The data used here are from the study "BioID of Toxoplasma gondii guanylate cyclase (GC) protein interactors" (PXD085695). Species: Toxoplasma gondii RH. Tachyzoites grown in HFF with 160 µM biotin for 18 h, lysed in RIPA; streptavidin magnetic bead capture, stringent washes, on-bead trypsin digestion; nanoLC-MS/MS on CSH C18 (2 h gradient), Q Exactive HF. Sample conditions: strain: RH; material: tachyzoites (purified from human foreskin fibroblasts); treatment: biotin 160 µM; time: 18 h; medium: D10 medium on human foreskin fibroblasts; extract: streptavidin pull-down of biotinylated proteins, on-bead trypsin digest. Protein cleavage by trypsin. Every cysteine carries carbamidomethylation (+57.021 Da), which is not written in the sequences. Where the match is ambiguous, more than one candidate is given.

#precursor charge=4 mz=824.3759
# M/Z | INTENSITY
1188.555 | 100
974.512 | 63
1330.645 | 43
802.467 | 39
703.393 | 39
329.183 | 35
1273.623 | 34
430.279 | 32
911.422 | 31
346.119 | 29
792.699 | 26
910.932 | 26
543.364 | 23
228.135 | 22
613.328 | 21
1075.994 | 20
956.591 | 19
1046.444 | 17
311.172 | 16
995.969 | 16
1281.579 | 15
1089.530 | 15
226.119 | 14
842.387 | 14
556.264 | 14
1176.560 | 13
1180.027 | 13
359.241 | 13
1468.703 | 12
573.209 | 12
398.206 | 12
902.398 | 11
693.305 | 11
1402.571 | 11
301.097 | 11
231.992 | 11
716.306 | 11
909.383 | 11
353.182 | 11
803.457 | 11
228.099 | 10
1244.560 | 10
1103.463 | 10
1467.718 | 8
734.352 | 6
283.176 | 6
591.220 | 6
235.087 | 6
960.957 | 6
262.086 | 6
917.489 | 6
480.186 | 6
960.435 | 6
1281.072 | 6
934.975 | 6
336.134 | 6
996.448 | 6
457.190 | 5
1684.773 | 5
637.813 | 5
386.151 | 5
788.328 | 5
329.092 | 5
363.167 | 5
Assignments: 226.119 internal QP, 228.135 b3, 262.086 internal TC, 311.172 b4-H2O, 329.183 b4, 346.119 internal CGQ, 359.241 y3, 386.151 internal PQC, 398.206 b5-H2O, 430.279 y4, 457.190 internal PQCA, 543.364 y5, 556.264 b7-H2O, 703.393 y6, 716.306 b8-H2O, 734.352 y14 2+, 792.699 y22 3+, 802.467 y7, 842.387 y16 2+, 902.398 y17-NH3 2+, 910.932 y17 2+, 917.489 y8, 960.435 y27 3+, 974.512 y9, 995.969 y19 2+, 1075.994 y20 2+, 1089.530 y10, 1103.463 b22 2+, 1176.560 y11, 1180.027 y22-NH3 2+, 1188.555 y22 2+, 1273.623 y12, 1281.072 y24 2+, 1281.579 y24 2+ iso1, 1330.645 y13, 1467.718 y14
Top candidate: GGLTSGTCGQPQCAVHSEHGPSDGDVCLAALR 99%
Modified residues: only the fixed ones
Elemental formula: C132H212N44O49S3
Calculated monoisotopic mass: 3293.4612 Da
Precursor mass error: +4.0 ppm
Share of listed intensity explained: 73%
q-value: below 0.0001
Observed mass: 3293.474 Da
Stretches of unproven order: G1-L3, G6-C8, G9-Q10, P11-Q12, A14-V15, S17-E18, A30-R32